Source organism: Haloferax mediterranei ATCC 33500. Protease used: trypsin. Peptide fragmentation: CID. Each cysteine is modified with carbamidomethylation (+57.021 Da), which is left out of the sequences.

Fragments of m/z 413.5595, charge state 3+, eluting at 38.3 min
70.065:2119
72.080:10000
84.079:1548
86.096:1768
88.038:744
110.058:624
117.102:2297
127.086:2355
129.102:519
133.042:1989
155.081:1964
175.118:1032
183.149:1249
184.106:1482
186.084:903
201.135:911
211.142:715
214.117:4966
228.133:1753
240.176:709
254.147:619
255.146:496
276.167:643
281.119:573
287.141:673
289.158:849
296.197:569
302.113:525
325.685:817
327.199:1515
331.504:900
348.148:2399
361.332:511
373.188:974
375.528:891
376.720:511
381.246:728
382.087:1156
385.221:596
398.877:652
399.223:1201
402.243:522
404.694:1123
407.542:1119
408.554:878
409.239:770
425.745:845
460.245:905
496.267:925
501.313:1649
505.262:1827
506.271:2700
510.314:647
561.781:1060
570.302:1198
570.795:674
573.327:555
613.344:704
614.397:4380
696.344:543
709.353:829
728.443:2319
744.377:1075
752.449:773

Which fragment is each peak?
P immonium 70.065 | V immonium 72.080 | L/I immonium 86.096 | y1 175.118 | b2 228.133 | y2 276.167 | y9++ 506.271 | y10-NH3++ 561.781 | y10++ 570.302 | y5 613.344 | y6 744.377

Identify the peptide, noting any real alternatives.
{"VQGPLMTVHTR": "95%"}
Likely interfering peptide: VNIVINR, 2+, precursor 414.26. Ions: b2 214.117 | b3 327.199 | y3 402.243 | y4 501.313 | y5 614.397 | y6 728.443